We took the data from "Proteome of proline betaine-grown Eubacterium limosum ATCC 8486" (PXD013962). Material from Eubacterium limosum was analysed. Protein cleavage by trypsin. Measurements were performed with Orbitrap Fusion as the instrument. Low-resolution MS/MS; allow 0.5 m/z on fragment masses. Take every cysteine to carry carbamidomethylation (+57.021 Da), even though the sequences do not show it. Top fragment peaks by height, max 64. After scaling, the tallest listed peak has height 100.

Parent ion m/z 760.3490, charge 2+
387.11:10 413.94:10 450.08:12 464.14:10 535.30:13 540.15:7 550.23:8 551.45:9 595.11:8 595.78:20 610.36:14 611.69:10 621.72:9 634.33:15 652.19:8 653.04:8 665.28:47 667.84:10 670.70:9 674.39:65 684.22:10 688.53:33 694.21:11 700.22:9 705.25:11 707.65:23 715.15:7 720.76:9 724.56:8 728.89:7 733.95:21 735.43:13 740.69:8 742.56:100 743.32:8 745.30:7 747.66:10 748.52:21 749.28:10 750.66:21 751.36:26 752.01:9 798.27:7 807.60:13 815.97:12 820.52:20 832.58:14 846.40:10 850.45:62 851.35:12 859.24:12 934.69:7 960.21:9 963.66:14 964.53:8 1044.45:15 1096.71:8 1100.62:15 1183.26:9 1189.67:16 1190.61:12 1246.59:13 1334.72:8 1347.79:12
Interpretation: ATTGPEIWEDTDGK
Probability: 99%
Modifications: none; Explained intensity: 27%; Backbone bonds with an ion: 7 of 13; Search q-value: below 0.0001; Residues whose order the peaks leave open: A1-T2, P5-E6, W8-E9, T11-K14
Explained peaks: 535.30 y(5), 850.45 y(7), 963.66 y(8), 1189.67 y(10), 1246.59 y(11), 1347.79 y(12), 674.39 y(12)++, 1100.62 b(10), 751.36 precursor-H2O++, 851.35 y(7) isotope, 964.53 y(8) isotope, 1190.61 y(10) isotope